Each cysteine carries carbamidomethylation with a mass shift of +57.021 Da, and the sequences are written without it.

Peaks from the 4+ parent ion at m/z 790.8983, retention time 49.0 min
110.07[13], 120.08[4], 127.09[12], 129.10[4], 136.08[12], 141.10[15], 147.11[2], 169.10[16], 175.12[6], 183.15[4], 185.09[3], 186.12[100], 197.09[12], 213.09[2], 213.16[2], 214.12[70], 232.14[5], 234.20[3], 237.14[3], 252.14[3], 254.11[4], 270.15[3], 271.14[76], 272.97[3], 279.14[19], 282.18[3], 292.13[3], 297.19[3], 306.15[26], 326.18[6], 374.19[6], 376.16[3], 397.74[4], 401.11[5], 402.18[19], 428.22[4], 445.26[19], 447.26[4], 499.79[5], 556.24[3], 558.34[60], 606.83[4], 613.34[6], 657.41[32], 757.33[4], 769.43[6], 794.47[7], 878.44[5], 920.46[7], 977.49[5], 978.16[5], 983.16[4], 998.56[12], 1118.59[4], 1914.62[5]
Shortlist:
#1 (+42.01)-HIDERRICNAVSPDKDVDGFHVINVGR [probable]
Modifications: acetylation on the N-terminus
Elemental formula: C134H214N44O43S
Monoisotopic mass: 3159.5632 Da
Matched intensity: 37%
Protein match: Bifunctional methylenetetrahydrofolate dehydrogenase/cyclohydrolase, mitochondrial (MTHFD2, P13995)
Residues: 138-164
Species: Homo sapiens
Precursor neutral mass: 3159.564 Da
Residues the ladder does not order: H1-D16, V17-D18, G19-F20, N24-V25
Marked peaks:
110.07[13] [imm. H], 120.08[4] [imm. F], 127.09[12] [?], 129.10[4] [?], 136.08[12] [?], 141.10[15] [?], 147.11[2] [?], 169.10[16] [?], 175.12[6] [y1], 183.15[4] [?], 185.09[3] [?], 186.12[100] [?], 197.09[12] [?], 213.09[2] [?], 213.16[2] [?], 214.12[70] [?], 232.14[5] [y2], 234.20[3] [?], 237.14[3] [?], 252.14[3] [?], 254.11[4] [?], 270.15[3] [?], 271.14[76] [NVG internal], 272.97[3] [?], 279.14[19] [?], 282.18[3] [?], 292.13[3] [?], 297.19[3] [?], 306.15[26] [?], 326.18[6] [?], 374.19[6] [?], 376.16[3] [?], 397.74[4] [y7++], 401.11[5] [?], 402.18[19] [?], 428.22[4] [SPDK internal], 445.26[19] [y4], 447.26[4] [?], 499.79[5] [y9++], 556.24[3] [?], 558.34[60] [y5], 606.83[4] [y11++], 613.34[6] [?], 657.41[32] [y6], 757.33[4] [?], 769.43[6] [?], 794.47[7] [y7], 878.44[5] [?], 920.46[7] [?], 977.49[5] [?], 978.16[5] [?], 983.16[4] [?], 998.56[12] [y9], 1118.59[4] [?], 1914.62[5] [?]

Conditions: The sample originates from Homo sapiens. Method used for fragmentation: HCD.